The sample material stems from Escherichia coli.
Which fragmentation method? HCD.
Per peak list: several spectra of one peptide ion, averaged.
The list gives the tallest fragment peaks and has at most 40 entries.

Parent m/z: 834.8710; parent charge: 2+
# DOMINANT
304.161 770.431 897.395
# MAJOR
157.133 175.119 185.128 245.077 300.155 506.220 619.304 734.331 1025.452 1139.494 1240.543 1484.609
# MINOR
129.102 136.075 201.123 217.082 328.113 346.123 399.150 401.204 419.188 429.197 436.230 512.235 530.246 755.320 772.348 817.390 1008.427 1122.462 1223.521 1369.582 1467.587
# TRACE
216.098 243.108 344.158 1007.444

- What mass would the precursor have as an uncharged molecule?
  1667.727 Da, i.e. (m/z − 1.00728) × 2.

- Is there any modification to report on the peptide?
  None to report.

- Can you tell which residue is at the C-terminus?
  R, arginine.

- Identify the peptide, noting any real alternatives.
  1. ALDETNQYDLSDER: 0.99

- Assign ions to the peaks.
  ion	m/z
y1	175.119
y2	304.161
y3	419.188
y4	506.220
y5	619.304
y6	734.331
y7	897.395
y8	1025.452
y9	1139.494
y10	1240.543
y11	1369.582
y12	1484.609
b2	185.128
b3	300.155
b4	429.197
b5	530.246
b7	772.348
y8-H2O	1007.444
y8-NH3	1008.427
y9-NH3	1122.462
y10-NH3	1223.521
y12-NH3	1467.587
b5-H2O	512.235
b7-NH3	755.320
a2	157.133
a4	401.204
internal-LS	201.123
internal-TN	216.098
internal-DE-CO	217.082
internal-NQ	243.108
internal-DE	245.077
internal-DET-H2O	328.113
internal-TNQ	344.158
internal-DET	346.123
immonium Y	136.075